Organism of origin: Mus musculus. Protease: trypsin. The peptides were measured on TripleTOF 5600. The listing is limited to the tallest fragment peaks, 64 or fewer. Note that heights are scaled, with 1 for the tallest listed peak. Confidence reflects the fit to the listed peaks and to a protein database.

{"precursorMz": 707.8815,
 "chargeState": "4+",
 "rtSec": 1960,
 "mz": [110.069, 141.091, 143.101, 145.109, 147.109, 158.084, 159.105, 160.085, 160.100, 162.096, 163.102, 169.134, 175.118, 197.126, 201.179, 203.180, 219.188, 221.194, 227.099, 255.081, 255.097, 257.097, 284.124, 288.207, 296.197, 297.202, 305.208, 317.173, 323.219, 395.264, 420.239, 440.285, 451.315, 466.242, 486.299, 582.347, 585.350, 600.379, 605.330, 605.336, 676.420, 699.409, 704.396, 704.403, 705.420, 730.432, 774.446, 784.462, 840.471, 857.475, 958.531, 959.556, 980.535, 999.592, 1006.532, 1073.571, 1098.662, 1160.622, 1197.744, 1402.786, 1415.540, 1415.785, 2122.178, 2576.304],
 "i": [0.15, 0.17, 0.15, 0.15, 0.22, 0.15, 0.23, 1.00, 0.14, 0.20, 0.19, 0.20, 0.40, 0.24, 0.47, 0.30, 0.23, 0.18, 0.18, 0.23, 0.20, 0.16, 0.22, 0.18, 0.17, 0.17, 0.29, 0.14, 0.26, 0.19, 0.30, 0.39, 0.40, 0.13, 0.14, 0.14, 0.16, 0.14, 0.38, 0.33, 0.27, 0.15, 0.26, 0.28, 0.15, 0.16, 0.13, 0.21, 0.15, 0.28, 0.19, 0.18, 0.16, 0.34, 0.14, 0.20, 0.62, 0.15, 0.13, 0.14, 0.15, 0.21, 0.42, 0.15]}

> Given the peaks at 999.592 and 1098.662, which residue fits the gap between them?
Subtraction gives 99.070, which matches the residue mass of valine (V) (99.068).

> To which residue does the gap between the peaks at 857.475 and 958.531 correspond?
The residue matching the gap of 101.056 is threonine (T), residue mass 101.048.

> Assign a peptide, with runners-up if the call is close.
* [+304.2054]-YHVPVVVVPEGSTSDTQEQAILR [almost certain]

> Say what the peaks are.
175.118 is y1, 288.207 is y2, 600.379 is y5, 857.475 is y7, 958.531 is y8, 1073.571 is y9, 605.336 is b2, 704.403 is b3, 999.592 is b6, 1098.662 is b7, 1197.744 is b8, 840.471 is y7-NH3, 420.239 is y7-H2O²⁺, 440.285 is a1, 676.420 is a3, 284.124 is int PEG, 296.197 is int VPV, 395.264 is int VPVV, 110.069 is imm H

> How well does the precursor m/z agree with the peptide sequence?
The calculated m/z comes out at 707.8828, for an error of -1.9 ppm.

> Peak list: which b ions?
b2, b3, b6, b7 and b8.

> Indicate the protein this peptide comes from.
Dolichyl-diphosphooligosaccharide--protein glycosyltransferase subunit 2 (Rpn2, Q9DBG6), residues 267 to 289.